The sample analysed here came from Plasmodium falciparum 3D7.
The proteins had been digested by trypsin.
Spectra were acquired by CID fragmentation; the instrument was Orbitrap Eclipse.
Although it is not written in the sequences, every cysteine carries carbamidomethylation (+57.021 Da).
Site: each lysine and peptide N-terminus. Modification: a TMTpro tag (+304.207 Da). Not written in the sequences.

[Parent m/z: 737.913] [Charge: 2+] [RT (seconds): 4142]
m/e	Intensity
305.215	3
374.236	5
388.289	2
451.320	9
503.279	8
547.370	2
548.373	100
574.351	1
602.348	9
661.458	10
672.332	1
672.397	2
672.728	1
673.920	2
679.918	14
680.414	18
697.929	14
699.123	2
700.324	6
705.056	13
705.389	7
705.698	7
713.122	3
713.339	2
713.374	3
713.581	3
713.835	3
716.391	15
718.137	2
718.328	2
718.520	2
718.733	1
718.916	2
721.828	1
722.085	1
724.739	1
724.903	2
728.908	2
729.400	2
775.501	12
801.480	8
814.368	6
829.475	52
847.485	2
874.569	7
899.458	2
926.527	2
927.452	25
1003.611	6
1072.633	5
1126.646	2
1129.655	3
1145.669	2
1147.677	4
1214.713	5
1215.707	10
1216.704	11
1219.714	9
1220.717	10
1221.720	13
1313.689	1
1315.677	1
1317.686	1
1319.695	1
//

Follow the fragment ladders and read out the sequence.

The precursor's neutral mass is 1473.811 Da, given m/z 737.913 and charge 2+.

y series, C-terminal end first, starting from the mass of water plus a proton (19.018):
y1 451.320: +432.302 = K(+304.21)
y2 548.373: +97.053 = P
y3 661.458: +113.085 = L/I
y4 775.501: +114.043 = N
y5 874.569: +99.068 = V
y6 1003.611: +129.042 = E
Step from the last y ion to MH+: 471.21 = S(+79.97) with the terminal +304.21

The b series goes from the N-terminus, and its starting value is a proton (1.007):
b 700.324: +699.317 = an unread stretch
b 814.368: +114.044 = N
b 927.452: +113.084 = L/I
Subtracting water and the last b ion from MH+: 529.36 = tentatively K(+304.21) + P, order unknown

Match = S[+79.9663]EVNIPK, mass (calc.) = 1473.809 Da. The mass differences alone cannot distinguish L from I.

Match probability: 0.99
Peak identities: {"y2": 548.373, "b5-H3PO4": 829.475, "b5": 927.452, "b4-H3PO4": 716.391, "y4": 775.501, "y3": 661.458, "y1": 451.320, "b3-H3PO4": 602.348, "b2-H3PO4": 503.279, "y5": 874.569, "y6": 1003.611, "b3": 700.324, "b4": 814.368, "intact tag": 305.215, "b6-H3PO4": 926.527, "a5": 899.458, "precursor-H2O^2+": 728.908, "precursor-NH3^2+": 729.400, "a3": 672.332}